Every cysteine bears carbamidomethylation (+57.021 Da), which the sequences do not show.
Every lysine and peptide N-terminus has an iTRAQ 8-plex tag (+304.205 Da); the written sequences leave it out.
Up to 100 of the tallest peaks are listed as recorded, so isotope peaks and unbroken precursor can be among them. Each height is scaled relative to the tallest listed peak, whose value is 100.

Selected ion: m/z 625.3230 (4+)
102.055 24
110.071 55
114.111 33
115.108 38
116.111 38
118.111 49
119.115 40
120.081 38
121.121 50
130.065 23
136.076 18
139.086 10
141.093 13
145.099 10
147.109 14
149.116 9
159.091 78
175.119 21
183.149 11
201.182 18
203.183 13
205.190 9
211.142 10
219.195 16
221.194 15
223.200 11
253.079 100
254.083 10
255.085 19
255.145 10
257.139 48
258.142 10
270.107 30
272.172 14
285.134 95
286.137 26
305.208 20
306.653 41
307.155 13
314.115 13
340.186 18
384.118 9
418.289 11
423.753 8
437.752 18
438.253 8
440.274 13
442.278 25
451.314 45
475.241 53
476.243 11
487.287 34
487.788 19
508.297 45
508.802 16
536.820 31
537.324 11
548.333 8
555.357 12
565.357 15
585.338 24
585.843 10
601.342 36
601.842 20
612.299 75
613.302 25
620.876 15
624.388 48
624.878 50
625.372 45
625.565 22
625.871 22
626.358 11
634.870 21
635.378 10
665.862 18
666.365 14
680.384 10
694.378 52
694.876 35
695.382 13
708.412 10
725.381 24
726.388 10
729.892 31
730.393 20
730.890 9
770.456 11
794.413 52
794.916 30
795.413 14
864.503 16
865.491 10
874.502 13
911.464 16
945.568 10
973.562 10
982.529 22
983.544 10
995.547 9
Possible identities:
* RQEGVVVEEGAEWIHGGWR - very high
Mods: only the fixed ones; Molecular formula: C104[13C]7H168N33[15N]O32; Calculated monoisotopic mass: 2497.2769 Da; Mass error: -5.6 ppm; Explained intensity: 50%; Backbone bonds with an ion: 12 of 18; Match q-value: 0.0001; Source protein: Putative peroxisomal N(1)-acetyl-spermine/spermidine oxidase-like isoform X1 (C7M84_021663, A0A423U8D3); Residues: 81-99; Precursor neutral mass: 2497.263 Da; Termini: one end was not made by the enzyme
Labelled peaks: 102.055 [imm E], 110.071 [imm H], 114.111 [reporter], 115.108 [reporter], 116.111 [reporter], 118.111 [reporter], 119.115 [reporter], 121.121 [reporter], 159.091 [imm W], 175.119 [y1], 286.137 [internal-EGV], 306.653 [y5²⁺], 307.155 [y5²⁺ M+1], 437.752 [b5²⁺], 438.253 [b5²⁺ M+1], 475.241 [y4], 476.243 [y4 M+1], 487.287 [b6²⁺], 487.788 [b6²⁺ M+1], 536.820 [b7²⁺], 537.324 [b7²⁺ M+1], 601.342 [b8²⁺], 601.842 [b8²⁺ M+1], 612.299 [y5], 613.302 [y5 M+1], 665.862 [b9²⁺], 666.365 [b9²⁺ M+1], 694.378 [b10²⁺], 694.876 [b10²⁺ M+1], 695.382 [b10²⁺ M+2], 725.381 [y6], 726.388 [y6 M+1], 729.892 [b11²⁺], 730.393 [b11²⁺ M+1], 730.890 [b11²⁺ M+2], 794.413 [b12²⁺], 794.916 [b12²⁺ M+1], 795.413 [b12²⁺ M+2], 874.502 [b5], 911.464 [y7], 945.568 [a6], 973.562 [b6]

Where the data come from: The analysed material came from Penaeus vannamei. Sample details: material: hepatopancreas; treatment: white spot syndrome virus infection; time: 12 h post infection. The sample was digested using trypsin. Which instrument? Q Exactive HF.